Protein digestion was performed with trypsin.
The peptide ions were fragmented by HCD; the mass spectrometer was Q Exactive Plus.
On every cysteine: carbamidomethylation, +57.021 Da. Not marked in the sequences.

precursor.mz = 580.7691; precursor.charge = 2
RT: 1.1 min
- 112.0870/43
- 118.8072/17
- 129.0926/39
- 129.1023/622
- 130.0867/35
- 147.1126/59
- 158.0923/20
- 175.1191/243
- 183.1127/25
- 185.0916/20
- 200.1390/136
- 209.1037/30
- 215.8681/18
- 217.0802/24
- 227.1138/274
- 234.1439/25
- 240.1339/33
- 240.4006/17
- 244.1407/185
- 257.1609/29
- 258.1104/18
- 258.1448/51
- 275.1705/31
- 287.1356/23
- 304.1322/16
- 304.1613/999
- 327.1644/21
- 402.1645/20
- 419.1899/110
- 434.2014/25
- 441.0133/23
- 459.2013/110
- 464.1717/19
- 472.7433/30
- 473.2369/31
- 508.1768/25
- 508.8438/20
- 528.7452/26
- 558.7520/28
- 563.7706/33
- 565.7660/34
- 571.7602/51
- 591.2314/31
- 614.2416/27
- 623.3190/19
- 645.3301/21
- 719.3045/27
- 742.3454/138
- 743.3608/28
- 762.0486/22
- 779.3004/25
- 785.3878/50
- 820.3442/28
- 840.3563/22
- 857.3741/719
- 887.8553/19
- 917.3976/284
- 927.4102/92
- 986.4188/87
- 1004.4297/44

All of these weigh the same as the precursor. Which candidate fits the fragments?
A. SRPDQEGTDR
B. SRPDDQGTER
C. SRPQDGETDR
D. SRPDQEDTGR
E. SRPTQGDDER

Answer: E
b and y ions matched: 6 for A, 8 for B, 6 for C, 6 for D and 12 for E.

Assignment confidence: firm
Fragment annotation:
imm(R-NH3)	112.0870
y1-NH3	158.0923
y1	175.1191
b2-NH3	227.1138
b2	244.1407
y2-NH3	287.1356
y2	304.1613
internal PTQ	327.1644
y3-NH3	402.1645
y3	419.1899
y8^2	459.2013
y9-NH3^2	528.7452
precursor-H2O^2	571.7602
y5	591.2314
internal PTQGDD	614.2416
y6	719.3045
b7	742.3454
y7	820.3442
b8-NH3	840.3563
b8	857.3741
y8	917.3976
b9	986.4188